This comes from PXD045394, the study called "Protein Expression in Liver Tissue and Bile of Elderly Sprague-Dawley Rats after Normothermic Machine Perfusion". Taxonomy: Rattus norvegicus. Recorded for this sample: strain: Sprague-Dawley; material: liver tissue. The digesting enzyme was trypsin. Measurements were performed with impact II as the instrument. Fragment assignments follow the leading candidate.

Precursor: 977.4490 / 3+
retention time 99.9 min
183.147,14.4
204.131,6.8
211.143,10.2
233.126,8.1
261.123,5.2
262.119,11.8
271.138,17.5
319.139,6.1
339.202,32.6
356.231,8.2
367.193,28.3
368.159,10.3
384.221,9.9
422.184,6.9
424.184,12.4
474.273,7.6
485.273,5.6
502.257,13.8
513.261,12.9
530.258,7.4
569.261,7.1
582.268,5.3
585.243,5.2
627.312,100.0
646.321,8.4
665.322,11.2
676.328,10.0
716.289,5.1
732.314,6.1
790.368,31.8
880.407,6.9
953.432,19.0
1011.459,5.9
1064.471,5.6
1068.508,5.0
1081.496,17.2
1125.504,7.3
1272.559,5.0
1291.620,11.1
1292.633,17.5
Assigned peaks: 204.131 y2 +GK, 367.193 y3 +Y, 530.258 y4 +Y, 627.312 y5 +P, 790.368 y6 +Y, 953.432 y7 +Y, 1081.496 y8 +Q, 1291.620 y10 +PL, 646.321 y10^2, 271.138 b3 +VGN, 384.221 b4 +I, 513.261 b5 +E, 676.328 b6 +Y, 880.407 b8 +FG, 1011.459 b9 +M, 1125.504 b11 +GG, 1272.559 b12 +F, 1064.471 y8-17, 183.147 PL-28 internal, 211.143 PL internal, 233.126 YP-28 internal, 261.123 YP internal, 339.202 PLQ internal, 368.159 YFG internal, 424.184 YYP internal, 665.322 PLQYY internal, 1292.633 y10 M+1
Peptide call: VGNIEYFGMGGFYGFPLQYYPYYGK
Confidence: 99%
Modified residues: none
Monoisotopic mass: 2929.3462 Da
Error: -7.2 ppm
Matched intensity: 82%
Cleavages seen: 16 of 24
From protein: Sodium/potassium-transporting ATPase subunit beta-1 (Atp1b1, P07340)
Protein positions: 225-249
Protein's organism: Rattus norvegicus
Order taken from the database: V1-N3, F7-G8, Y13-F15, P16-L17, G24-K25